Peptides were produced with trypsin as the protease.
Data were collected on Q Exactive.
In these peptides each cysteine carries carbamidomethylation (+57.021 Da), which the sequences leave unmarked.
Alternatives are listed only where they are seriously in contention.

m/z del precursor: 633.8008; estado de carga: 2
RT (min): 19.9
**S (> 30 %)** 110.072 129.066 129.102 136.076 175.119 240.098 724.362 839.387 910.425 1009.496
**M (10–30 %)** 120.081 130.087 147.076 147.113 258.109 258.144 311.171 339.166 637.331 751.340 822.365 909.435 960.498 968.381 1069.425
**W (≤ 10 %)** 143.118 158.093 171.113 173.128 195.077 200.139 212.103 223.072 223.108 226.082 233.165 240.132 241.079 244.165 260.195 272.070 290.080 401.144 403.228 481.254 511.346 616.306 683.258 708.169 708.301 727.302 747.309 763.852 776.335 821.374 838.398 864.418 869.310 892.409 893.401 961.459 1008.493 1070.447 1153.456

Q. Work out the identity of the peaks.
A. 175.119 = y1 +R, 403.228 = y3 +VE, 637.331 = y5 +SF, 724.362 = y6 +S, 839.387 = y7 +N[Deamidated], 910.425 = y8 +A, 1009.496 = y9 +V, 258.109 = b2 +EQ, 158.093 = y1-NH3, 821.374 = y7-H2O, 822.365 = y7-NH3, 892.409 = y8-H2O, 893.401 = y8-NH3, 240.098 = b2-H2O, 241.079 = b2-NH3, 339.166 = b3-H2O, 143.118 = int(VA-CO), 171.113 = int(VA), 120.081 = imm(F)

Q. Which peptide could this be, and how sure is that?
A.
1. EQVAN[Deamidated]SSFVER - 99%

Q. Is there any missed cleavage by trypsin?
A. No.

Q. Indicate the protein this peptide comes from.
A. Heat shock protein 83 (408928, A0A8U0WQG7), residues 492 to 502; the same sequence is also encoded elsewhere (other genes: 1).